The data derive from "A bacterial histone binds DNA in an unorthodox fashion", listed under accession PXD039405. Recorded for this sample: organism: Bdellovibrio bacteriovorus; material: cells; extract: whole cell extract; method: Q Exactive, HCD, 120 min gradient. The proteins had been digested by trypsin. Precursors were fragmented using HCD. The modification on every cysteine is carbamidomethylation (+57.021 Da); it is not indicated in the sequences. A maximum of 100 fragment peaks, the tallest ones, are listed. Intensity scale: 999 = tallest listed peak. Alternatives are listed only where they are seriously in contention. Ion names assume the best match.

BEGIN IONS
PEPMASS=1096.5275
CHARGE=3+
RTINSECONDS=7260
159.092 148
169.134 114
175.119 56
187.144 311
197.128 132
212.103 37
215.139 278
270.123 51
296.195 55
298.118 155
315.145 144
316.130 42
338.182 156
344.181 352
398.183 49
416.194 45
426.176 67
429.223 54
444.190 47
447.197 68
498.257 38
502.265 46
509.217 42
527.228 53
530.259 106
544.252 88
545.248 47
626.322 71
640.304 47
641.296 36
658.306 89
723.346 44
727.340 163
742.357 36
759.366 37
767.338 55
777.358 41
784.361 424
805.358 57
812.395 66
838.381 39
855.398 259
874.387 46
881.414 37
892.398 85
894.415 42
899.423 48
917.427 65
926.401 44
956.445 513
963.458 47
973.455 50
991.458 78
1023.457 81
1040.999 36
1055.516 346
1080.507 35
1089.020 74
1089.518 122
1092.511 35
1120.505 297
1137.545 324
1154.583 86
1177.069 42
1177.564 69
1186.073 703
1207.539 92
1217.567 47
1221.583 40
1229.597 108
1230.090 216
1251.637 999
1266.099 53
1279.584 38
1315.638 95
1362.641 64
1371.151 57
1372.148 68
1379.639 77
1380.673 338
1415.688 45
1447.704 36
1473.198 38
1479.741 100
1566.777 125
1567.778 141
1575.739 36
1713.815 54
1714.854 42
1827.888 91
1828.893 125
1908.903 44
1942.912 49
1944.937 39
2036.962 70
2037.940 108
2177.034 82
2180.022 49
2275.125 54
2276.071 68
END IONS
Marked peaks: 1251.637 y11+, 1186.073 y21++, 956.445 y8+, 784.361 y6+, 344.181 b3+, 1055.516 y9+, 1380.673 y12+, 1137.545 y20++, 187.144 a2+, 215.139 b2+, 855.398 y7+, 1230.090 y22++ M+1, 727.340 y5+, 338.182 y2+, 298.118 EW-H2O internal, 159.092 imm W, 315.145 WQ internal, 1567.778 y14+ M+1, 197.128 b2-H2O+, 1566.777 y14+, 1828.893 y16+ M+1, 1089.518 y19++ M+1, 1229.597 y22++, 530.259 b4+, 1479.741 y13+, 1315.638 y24++, 1827.888 y16+, 544.252 PPPHD internal, 1154.583 y10+, 2177.034 y19+, 1089.020 y19++, 626.322 y11++, 1177.564 y21-NH3++, 447.197 PPHD internal, 426.176 EWQ-H2O internal, 812.395 b7-H2O+, 917.427 b8+, 1371.151 y25-NH3++, 175.119 y1+, 296.195 PVV internal, 767.338 y6-NH3+, 429.223 PPPH internal, 398.183 WQT-H2O internal, 1942.912 y17+, 899.423 b8-H2O+, 444.190 EWQ internal, 963.458 y17-NH3++, 640.304 b5-H2O+, 502.265 a4+, 416.194 WQT internal, 1177.069 y21-H2O++, 316.130 EW internal, 838.381 y7-NH3+, 759.366 b6+, 641.296 b5-NH3+, 1080.507 y19-NH3++
Top candidate: TLEWQTASPPPHDNFSVEPVVTAGPYEYR [99%]
Precursor error: +1.1 ppm
Explained intensity: 76%
Bonds covered: 23 of 28
Protein: Cytochrome c oxidase subunit 1 (B9G79_16885, A0A1Z3NCB6)
Residues whose order the peaks leave open: T1-L2, P11-H12, N14-F15, P25-E27